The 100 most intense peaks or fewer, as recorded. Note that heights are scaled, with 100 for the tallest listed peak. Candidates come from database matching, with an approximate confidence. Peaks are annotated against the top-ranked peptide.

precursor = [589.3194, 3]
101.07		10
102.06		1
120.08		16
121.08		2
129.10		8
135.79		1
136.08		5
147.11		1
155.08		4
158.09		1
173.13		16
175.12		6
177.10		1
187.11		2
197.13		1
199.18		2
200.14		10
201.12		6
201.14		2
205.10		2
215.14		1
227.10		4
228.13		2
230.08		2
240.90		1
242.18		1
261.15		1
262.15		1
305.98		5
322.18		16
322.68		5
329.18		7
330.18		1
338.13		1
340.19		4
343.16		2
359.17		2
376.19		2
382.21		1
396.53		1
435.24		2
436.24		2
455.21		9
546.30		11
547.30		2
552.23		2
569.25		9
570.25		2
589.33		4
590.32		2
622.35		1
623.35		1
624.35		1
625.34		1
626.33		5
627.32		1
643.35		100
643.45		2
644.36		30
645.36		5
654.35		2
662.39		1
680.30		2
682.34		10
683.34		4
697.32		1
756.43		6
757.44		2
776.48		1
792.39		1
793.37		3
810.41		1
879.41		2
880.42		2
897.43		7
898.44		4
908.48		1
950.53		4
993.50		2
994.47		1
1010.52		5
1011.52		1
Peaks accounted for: 101.07 imm Q, 102.06 imm E, 155.08 internal PG, 158.09 y_1-NH3, 173.13 a_2, 175.12 y_1, 200.14 internal NI-CO, 201.12 b_2, 201.14 internal NI-CO isotope, 227.10 internal PE, 228.13 internal NI, 230.08 internal DN, 262.15 y_2, 322.18 y_6 2+, 322.68 y_6 2+ isotope, 329.18 b_3, 340.19 internal PEL, 343.16 internal LDN, 359.17 y_3-NH3, 376.19 y_3, 382.21 internal PGIN, 455.21 internal PELD, 546.30 y_5, 547.30 y_5 isotope, 569.25 internal PELDN, 570.25 internal PELDN isotope, 625.34 y_6-H2O, 626.33 y_6-NH3, 643.35 y_6, 644.36 y_6 isotope, 645.36 y_6 2nd isotope, 682.34 internal PELDNI, 683.34 internal PELDNI isotope, 756.43 y_7, 757.44 y_7 isotope, 879.41 b_8-H2O, 880.42 b_8-H2O isotope, 897.43 b_8, 898.44 b_8 isotope, 993.50 b_9-NH3, 1010.52 b_9, 1011.52 b_9 isotope
Hits:
  SIQPELDNIIPGINSR (confidence 99%)
Modified residues: none
Elemental formula: C76H128N22O26
Explained intensity: 78%
Source protein: Ferrous iron transport protein B (feoB, Q18C39)
Taxon: Clostridioides difficile
Measured neutral mass: 1764.936 Da

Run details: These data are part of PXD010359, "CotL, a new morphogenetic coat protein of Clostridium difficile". Derived from Clostridioides difficile 630. Experimental condition: strain: 630; material: spores; extract: total spore proteins, urea 8 M. The proteins underwent trypsin digestion. MS/MS on Q Exactive HF, fragmentation by HCD.